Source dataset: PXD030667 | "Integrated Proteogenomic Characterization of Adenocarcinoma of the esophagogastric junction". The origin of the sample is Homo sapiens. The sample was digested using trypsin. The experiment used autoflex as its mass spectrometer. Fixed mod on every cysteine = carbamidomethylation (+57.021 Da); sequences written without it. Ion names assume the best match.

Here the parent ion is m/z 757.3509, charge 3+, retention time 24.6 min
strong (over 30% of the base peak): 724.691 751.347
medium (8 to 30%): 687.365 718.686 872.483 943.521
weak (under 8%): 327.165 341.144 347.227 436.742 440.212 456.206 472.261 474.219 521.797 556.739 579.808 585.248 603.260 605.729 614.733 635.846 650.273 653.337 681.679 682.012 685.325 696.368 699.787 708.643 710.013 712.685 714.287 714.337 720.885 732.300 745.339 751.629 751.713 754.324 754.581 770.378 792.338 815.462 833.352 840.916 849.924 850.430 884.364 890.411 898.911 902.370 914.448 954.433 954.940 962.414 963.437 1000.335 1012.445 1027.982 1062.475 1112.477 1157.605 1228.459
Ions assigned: {"347.227": "y3", "687.365": "y6", "815.462": "y7", "872.483": "y8", "436.742": "y8++", "943.521": "y9", "472.261": "y9++", "521.797": "y10++", "1157.605": "y11", "635.846": "y12++", "898.911": "y16++", "963.437": "y17++", "685.325": "y18+++", "714.337": "y19+++", "474.219": "b4", "603.260": "b5", "732.300": "b6", "833.352": "b7", "1000.335": "b8", "1228.459": "b10", "614.733": "b10++", "699.787": "b12++", "792.338": "b14++", "962.414": "b17++", "1062.475": "b19++", "720.885": "y14-H3PO4++", "849.924": "y16-H3PO4++", "890.411": "y16-NH3++", "914.448": "y17-H3PO4++", "954.433": "y17-H2O++", "954.940": "y17-NH3++", "327.165": "b3-H2O", "456.206": "b4-H2O", "585.248": "b5-H2O", "714.287": "b6-H2O", "902.370": "b8-H3PO4", "605.729": "b10-H2O++", "724.691": "precursor-H3PO4+++", "751.347": "precursor-H2O+++", "341.144": "int PNE", "440.212": "int PNEV", "850.430": "y16-H3PO4++ isotope"}
Sequence: ESKEEETS[Phospho]IDVAGKPNEVTK
Assignment confidence: 90%
Runners-up: ESKEEET[Phospho]SIDVAGKPNEVTK (prob. 10%)
Modifications: phosphorylation on S8
Chemical formula: C91H153N24O41P
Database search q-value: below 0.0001
Source protein: Monocarboxylate transporter 1 (SLC16A1, P53985)
Protein positions: 460-479
Species: Homo sapiens
Observed mass: 2269.031 Da
Order taken from the database: P15-E17, V18-T19